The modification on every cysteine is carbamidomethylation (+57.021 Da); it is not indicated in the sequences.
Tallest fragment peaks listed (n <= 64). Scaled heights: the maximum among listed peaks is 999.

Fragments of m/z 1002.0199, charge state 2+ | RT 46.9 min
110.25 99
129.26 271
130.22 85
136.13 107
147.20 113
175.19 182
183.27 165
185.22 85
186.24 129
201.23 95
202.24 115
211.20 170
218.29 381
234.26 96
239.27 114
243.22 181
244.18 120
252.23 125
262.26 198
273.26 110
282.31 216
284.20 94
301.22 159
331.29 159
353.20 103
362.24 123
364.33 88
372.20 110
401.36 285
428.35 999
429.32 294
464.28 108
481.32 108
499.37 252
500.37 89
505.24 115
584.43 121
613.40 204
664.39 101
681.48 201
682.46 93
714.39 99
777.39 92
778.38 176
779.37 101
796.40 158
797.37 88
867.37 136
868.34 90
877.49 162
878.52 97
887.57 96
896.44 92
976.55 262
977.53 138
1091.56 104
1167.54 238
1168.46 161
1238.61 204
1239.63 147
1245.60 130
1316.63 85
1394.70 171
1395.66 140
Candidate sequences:
* KTHNQGVFDVYTPDILR, probability 0.99
PTMs: none | Theoretical neutral mass: 2002.0272 Da | Precursor error: -1.0 ppm | Matched intensity: 27% | Bonds covered: 11 of 16 | Organism: Escherichia coli
Ions assigned: {"y3": 401.36, "y8": 976.55, "y5": 613.40, "y10": 1238.61, "y1": 175.19, "y12": 1394.70, "y7": 877.49, "y10 iso1": 1239.63, "y12 iso1": 1395.66, "y8 iso1": 977.53, "a2": 202.24, "b4": 481.32, "b4-NH3": 464.28, "Y immonium": 136.13, "y9": 1091.56, "y6": 714.39, "y7 iso1": 878.52, "y15^2+": 887.57}

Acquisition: In terms of species, the sample is from Escherichia coli. Recorded for this sample: material: cell pellet; medium: Mueller-Hinton II broth; time: overnight culture. Digestion protease: trypsin. Mass spectrometer Orbitrap Fusion Lumos, fragmentation HCD. Fragment masses are of low resolution, good to about 0.5 m/z.